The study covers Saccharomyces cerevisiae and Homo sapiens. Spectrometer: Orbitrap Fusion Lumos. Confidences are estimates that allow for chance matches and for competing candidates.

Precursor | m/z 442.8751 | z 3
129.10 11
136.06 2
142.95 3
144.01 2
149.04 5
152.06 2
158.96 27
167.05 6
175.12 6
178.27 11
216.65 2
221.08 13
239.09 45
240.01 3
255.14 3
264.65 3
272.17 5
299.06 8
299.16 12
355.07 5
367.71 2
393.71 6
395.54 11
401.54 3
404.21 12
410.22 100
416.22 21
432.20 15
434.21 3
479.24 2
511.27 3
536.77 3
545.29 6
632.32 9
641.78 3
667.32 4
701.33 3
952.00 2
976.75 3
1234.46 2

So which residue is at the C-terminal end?
Residue: arginine (R).

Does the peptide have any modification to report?
Yes, namely phosphorylation on S5 and carbamidomethylation on C8.

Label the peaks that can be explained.
y1 175.12
y2 272.17
y3 432.20
y4 545.29
y5 632.32
b4 2+ 264.65
y2-NH3 255.14
y6-H3PO4 701.33
b4-NH3 511.27
b5-H3PO4 2+ 299.16
b8-H3PO4 2+ 479.24
prec-H3PO4 3+ 410.22

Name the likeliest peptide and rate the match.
{"TRRNS(+79.97)SIC(+57.02)PR": "high, 95%"}

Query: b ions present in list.
b4.

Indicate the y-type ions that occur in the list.
y1, y2, y3, y4 and y5.

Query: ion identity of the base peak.
m/z: 410.22 | Ion: prec-H3PO4 3+ | Description: the whole peptide after loss of phosphoric acid